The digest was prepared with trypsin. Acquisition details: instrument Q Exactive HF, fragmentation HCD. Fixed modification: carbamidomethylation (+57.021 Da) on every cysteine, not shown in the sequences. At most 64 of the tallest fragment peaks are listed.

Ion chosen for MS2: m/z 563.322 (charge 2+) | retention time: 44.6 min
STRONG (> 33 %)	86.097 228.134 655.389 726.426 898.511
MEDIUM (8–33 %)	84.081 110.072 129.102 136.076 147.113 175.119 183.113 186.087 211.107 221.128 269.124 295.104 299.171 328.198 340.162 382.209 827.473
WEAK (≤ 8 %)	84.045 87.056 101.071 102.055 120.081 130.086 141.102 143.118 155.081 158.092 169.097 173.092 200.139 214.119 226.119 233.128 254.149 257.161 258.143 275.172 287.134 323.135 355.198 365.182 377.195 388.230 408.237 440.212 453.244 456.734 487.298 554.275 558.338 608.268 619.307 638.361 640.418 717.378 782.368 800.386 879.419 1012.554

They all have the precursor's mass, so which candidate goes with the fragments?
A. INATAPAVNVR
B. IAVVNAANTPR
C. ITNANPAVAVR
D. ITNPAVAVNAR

It is A, INATAPAVNVR. b and y ions that find a matching peak: 12 for A, 2 for B, 3 for C and 2 for D.

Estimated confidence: 0.99
Annotated peaks: 175.119: y1, 388.230: y3, 487.298: y4, 558.338: y5, 655.389: y6, 328.198: y6++, 726.426: y7, 827.473: y8, 898.511: y9, 1012.554: y10, 228.134: b2, 299.171: b3, 158.092: y1-NH3, 257.161: y2-NH3, 638.361: y6-NH3, 211.107: b2-NH3, 382.209: b4-H2O, 453.244: b5-H2O, 200.139: a2, 141.102: internal AP-CO, 155.081: internal AT-H2O, 169.097: internal AP, 173.092: internal AT, 186.087: internal NA, 214.119: internal VN, 269.124: internal NAT-H2O, 287.134: internal NAT, 86.097: immonium L/I, 87.056: immonium N